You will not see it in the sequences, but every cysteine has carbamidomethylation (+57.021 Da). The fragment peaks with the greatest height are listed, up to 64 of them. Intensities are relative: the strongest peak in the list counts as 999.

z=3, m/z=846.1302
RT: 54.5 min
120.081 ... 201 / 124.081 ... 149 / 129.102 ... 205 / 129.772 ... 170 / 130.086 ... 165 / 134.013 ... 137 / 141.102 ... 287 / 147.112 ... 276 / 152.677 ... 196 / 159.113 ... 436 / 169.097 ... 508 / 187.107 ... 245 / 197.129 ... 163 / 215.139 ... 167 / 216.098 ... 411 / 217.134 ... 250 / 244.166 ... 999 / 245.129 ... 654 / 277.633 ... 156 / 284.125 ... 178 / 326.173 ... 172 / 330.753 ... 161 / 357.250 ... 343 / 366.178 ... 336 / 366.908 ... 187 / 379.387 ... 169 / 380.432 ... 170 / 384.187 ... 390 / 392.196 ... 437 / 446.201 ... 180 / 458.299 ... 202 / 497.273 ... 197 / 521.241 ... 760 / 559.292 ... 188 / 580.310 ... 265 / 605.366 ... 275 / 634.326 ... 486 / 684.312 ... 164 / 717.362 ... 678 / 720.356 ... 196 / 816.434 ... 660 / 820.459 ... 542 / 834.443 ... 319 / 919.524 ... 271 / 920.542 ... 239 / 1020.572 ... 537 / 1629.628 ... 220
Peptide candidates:
1) SVPFFEITVPASQLTVSQFTLPK [good, 90%]
Monoisotopic mass: 2535.3625 Da
Precursor error: +2.5 ppm
Intensity explained: 51%
Cleavages seen: 9 of 22
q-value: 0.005
Measured neutral mass: 2535.369 Da
Specificity: one end was not made by the enzyme
Residues whose order the peaks leave open: S1-V2, P3-L14, S17-Q18
Ion assignments: Imm-F = 120.081, y1-H2O = 129.102, y1-NH3 = 130.086, y1 = 147.112, a2 = 159.113, b2-H2O = 169.097, b2 = 187.107, y2 = 244.166, y3 = 357.250, int. PASQ = 384.187, int. PFF = 392.196, y4 = 458.299, int. PASQL = 497.273, int. PFFE = 521.241, y5 = 605.366, int. PFFEI = 634.326, y7 = 820.459, y8 = 919.524, y9 = 1020.572

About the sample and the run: The protease here was trypsin. Acquisition was done on Q Exactive.